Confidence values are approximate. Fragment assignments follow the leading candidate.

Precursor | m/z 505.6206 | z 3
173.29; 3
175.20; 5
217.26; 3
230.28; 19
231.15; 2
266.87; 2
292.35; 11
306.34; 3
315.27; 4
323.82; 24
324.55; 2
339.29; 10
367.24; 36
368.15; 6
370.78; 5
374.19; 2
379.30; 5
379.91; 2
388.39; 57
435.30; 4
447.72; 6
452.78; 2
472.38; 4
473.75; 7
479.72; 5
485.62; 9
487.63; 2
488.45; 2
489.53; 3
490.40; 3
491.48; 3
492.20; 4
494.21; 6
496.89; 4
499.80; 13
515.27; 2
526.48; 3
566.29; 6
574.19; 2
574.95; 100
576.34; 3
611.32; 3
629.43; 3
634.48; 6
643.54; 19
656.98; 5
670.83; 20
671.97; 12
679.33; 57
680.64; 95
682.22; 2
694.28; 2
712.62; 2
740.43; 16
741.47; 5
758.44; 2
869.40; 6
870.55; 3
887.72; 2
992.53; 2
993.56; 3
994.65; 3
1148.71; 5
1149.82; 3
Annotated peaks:
- 175.20: y(1)
- 323.82: y(3)++
- 388.39: y(4)++
- 452.78: y(5)++
- 526.48: y(6)++
- 1148.71: y(7)
- 574.95: y(7)++
- 367.24: b(1)
- 611.32: b(3)
- 740.43: b(4)
- 370.78: b(4)++
- 869.40: b(5)
- 435.30: b(5)++
- 670.83: b(7)++
- 629.43: y(3)-NH3
- 339.29: a(1)
- 499.80: parent-H2O+++
- 368.15: b(1) isotope
- 741.47: b(4) isotope
- 870.55: b(5) isotope
- 1149.82: y(7) isotope
Peptide matches:
1) [TMT6plex]-HPFEENK[TMT6plex]R (very high)
Modifications: a TMT 6/10/11-plex tag on the N-terminus and a TMT 6/10/11-plex tag on K7
Theoretical neutral mass: 1513.8407 Da
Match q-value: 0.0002
Source protein: Nicotinate phosphoribosyltransferase (PAPYR_260, A0ABQ8UV92)
Residues: 452-459
Precursor neutral mass: 1513.840 Da
Order not fixed by the main ion series: N6-K7

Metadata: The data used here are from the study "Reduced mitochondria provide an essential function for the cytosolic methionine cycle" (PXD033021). The sample derives from Paratrimastix pyriformis. Sample details: material: cells; tmt channels: differential centrifugation subcellular fractions (LOPIT). Proteins were proteolysed with trypsin. Data were collected with CID fragmentation on Orbitrap Fusion. MS2 resolution: low (0.5 m/z tolerance).